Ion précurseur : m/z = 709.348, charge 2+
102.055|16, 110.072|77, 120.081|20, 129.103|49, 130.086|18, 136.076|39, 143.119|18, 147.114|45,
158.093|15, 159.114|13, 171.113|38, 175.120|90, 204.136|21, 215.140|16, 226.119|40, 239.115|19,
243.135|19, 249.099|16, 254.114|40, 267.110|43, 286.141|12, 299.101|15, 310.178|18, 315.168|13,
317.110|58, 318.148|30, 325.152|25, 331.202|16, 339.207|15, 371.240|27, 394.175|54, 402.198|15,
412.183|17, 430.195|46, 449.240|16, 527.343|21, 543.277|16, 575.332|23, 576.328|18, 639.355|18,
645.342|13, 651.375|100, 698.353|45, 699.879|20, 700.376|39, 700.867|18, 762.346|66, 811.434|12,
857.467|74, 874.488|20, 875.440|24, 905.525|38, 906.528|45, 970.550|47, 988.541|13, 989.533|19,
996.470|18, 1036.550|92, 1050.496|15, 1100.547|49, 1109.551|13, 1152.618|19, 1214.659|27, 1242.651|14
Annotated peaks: 1036.550 = y9-CH4SO, 175.120 = y1, 762.346 = y6, 1100.547 = y9, 698.353 = y6-CH4SO, 171.113 = b2, 318.148 = b3, 371.240 = y3-CH4SO, 875.440 = y7, 143.119 = a2, 158.093 = y1-NH3, 811.434 = y7-CH4SO
Peptide: GLM[+15.9949]PQLPDDIM[+15.9949]R (confidence 90%)
Modified residues: oxidation on M3 and oxidation on M11
Chemical formula: C59H100N16O20S2
Calculated monoisotopic mass: 1416.6741 Da
Share of listed intensity explained: 26%
From protein: Glutamyl-tRNA(Gln) amidotransferase subunit B, mitochondrial (PET112, P33893)
Position in protein: 321-332
Order not fixed by the main ion series: G1-L2, P4-Q5, P7-M11

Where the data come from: Organism(s): Saccharomyces cerevisiae. Recorded for this sample: material: mitochondria; genotype: fmp40 deletion; method: Orbitrap Exploris 480, DDA positive mode. Protein cleavage by trypsin. For these spectra the fragmentation method was HCD.